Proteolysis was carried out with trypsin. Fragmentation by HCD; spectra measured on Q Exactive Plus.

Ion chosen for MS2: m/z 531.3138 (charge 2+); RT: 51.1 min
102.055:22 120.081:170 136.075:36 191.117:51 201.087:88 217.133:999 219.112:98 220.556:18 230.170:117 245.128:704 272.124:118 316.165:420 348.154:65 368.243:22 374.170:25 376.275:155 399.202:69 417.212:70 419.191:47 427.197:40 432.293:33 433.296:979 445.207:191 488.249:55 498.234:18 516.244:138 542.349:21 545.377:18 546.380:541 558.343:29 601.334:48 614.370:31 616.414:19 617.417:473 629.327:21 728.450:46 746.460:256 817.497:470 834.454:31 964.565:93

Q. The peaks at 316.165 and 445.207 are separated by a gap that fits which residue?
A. The spacing comes out at 129.042. That corresponds to glutamate (E), residue mass 129.043.

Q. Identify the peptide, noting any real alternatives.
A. IMAEALGK(+229.16)
Probability correct: 99%

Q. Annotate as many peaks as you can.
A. 376.275: y1 | 433.296: y2 | 546.380: y3 | 617.417: y4 | 746.460: y5 | 817.497: y6 | 245.128: b2 | 316.165: b3 | 445.207: b4 | 516.244: b5 | 629.327: b6 | 728.450: y5-H2O | 427.197: b4-H2O | 498.234: b5-H2O | 217.133: a2 | 417.212: a4 | 488.249: a5 | 601.334: a6 | 201.087: internal AE | 272.124: internal AEA | 102.055: E immonium | 230.170: whole tag

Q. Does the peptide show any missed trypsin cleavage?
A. It has none.